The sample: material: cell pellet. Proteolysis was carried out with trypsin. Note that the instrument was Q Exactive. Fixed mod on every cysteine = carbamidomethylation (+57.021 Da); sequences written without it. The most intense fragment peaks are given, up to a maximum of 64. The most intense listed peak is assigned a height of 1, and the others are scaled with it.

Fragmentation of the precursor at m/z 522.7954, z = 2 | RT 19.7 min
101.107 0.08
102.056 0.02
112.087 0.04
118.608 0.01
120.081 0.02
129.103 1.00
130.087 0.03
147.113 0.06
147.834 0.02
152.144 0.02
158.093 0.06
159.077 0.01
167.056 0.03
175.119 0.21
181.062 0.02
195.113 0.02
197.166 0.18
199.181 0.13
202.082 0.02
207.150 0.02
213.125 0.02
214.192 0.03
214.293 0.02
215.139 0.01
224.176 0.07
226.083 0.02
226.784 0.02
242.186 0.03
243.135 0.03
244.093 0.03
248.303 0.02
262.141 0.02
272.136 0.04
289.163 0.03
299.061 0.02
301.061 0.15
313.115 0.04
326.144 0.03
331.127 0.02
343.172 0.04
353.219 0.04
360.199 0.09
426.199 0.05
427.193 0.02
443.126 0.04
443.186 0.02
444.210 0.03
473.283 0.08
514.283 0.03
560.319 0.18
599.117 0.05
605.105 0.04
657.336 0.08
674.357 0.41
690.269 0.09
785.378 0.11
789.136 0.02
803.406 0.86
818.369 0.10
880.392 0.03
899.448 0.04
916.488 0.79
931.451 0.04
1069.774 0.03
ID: KLENSLANR
P(correct): 99%
PTMs: none
Formula: C43H77N15O15
Theoretical neutral mass: 1043.5724 Da
Precursor mass error: +3.7 ppm
Share of listed intensity explained: 60%
Bond coverage: 8 of 8
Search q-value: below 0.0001
Source protein: Uncharacterized protein (FUT82_07795, A0A0B7GPS7)
Location: 242-250
Measured neutral mass: 1043.576 Da
Order not shown by the fragments: none
Peak annotations: a1 (101.107); immonium E (102.056); immonium R-NH3 (112.087); y1-NH3 (158.093); y1 (175.119); NS internal (202.082); a2 (214.192); b2-H2O (224.176); EN-H2O internal (226.083); b2 (242.186); b4 2+ (243.135); EN internal (244.093); y2-NH3 (272.136); y2 (289.163); ENS-H2O internal (313.115); ENS internal (331.127); y3-NH3 (343.172); b3-H2O (353.219); y3 (360.199); LENS internal (444.210); y4 (473.283); precursor-NH3 2+ (514.283); y5 (560.319); y6-NH3 (657.336); y6 (674.357); y7-H2O (785.378); y7 (803.406); y8-NH3 (899.448); y8 (916.488)